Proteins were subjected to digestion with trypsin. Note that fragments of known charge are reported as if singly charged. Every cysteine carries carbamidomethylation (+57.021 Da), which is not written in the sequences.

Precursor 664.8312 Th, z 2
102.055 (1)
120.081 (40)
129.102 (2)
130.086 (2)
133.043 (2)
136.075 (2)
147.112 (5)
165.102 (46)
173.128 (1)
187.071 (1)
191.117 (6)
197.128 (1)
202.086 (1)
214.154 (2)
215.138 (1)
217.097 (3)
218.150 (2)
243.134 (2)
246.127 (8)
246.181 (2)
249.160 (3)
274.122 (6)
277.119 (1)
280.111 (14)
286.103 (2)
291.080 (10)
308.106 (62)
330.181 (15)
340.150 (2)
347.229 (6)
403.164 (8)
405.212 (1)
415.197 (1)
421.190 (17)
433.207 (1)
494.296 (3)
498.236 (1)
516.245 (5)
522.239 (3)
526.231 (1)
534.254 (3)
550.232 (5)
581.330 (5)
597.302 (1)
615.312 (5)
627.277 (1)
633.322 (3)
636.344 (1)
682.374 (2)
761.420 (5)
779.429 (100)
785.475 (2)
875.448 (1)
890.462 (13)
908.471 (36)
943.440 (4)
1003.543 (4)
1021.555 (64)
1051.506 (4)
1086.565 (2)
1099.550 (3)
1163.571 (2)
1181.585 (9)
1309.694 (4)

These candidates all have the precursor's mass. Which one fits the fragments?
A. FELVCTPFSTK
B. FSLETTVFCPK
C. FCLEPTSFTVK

The answer is C, FCLEPTSFTVK. b and y ions with a match: 3 for A, 2 for B and 13 for C.

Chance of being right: 0.99
Peak annotations:
m/z 147.112: y1
m/z 246.181: y2
m/z 347.229: y3
m/z 494.296: y4
m/z 581.330: y5
m/z 682.374: y6
m/z 779.429: y7
m/z 908.471: y8
m/z 1021.555: y9
m/z 1181.585: y10
m/z 308.106: b2
m/z 421.190: b3
m/z 550.232: b4
m/z 129.102: y1-H2O
m/z 130.086: y1-NH3
m/z 761.420: y7-H2O
m/z 890.462: y8-H2O
m/z 1003.543: y9-H2O
m/z 1163.571: y10-H2O
m/z 280.111: a2
m/z 522.239: a4
m/z 215.138: int. LE-CO
m/z 243.134: int. LE
m/z 246.127: int. CL-CO
m/z 274.122: int. CL
m/z 403.164: int. CLE
m/z 433.207: int. PTSF
m/z 534.254: int. PTSFT
m/z 633.322: int. PTSFTV
m/z 102.055: imm(E)
m/z 120.081: imm(F)
m/z 133.043: imm(C(cam))